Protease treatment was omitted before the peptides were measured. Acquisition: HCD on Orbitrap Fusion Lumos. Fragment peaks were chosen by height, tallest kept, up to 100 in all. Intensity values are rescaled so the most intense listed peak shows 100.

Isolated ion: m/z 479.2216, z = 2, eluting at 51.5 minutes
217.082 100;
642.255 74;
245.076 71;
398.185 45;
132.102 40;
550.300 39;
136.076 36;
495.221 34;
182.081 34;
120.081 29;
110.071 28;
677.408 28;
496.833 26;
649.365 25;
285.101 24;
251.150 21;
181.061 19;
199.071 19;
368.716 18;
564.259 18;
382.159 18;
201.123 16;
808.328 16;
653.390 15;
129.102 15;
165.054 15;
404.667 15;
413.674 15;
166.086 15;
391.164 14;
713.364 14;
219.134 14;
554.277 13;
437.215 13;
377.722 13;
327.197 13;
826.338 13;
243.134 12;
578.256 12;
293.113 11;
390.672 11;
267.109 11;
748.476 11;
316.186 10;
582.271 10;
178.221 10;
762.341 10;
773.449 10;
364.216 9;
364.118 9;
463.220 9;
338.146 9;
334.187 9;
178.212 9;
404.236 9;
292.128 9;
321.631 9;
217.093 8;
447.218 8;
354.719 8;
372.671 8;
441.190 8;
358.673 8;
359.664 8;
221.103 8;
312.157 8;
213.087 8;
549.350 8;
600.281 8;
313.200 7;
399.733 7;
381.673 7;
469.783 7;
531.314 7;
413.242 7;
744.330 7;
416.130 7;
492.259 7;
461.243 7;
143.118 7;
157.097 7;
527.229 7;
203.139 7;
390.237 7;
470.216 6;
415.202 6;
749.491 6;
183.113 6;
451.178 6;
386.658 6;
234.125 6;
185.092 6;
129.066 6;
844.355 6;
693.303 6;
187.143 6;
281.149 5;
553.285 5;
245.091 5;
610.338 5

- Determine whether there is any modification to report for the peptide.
  Yes. Modification list: oxidation on M5.

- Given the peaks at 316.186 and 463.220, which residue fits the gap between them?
  With a residue mass of 147.035, methionine (M) with oxidation matches the gap of 147.034.

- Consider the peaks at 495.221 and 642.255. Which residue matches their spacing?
  A difference of 147.034 is observed; it matches methionine (M) with oxidation, residue mass 147.035.

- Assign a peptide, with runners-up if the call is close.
  DELHM[+15.9949]PSL
Certainty: 99%

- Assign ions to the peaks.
  110.071: imm(H)
132.102: y1
201.123: y2-H2O
217.082: a2
219.134: y2
245.076: b2
316.186: y3
321.631: b5²⁺
398.185: int(LHM[+15.9949])
404.667: b7-H2O²⁺
413.674: b7²⁺
447.218: precursor-CH4SO²⁺
463.220: y4
470.216: precursor-H2O²⁺
495.221: b4
527.229: int(ELHM[+15.9949])
578.256: b5-CH4SO
582.271: y5-H2O
600.281: y5
642.255: b5
713.364: y6
762.341: b7-CH4SO
808.328: b7-H2O
826.338: b7
Probably co-isolated: HEAVLVQY (2+, m/z 479.75): y1 182.081, b2 267.109, b3 338.146, b4 437.215, b5 550.300, b6 649.365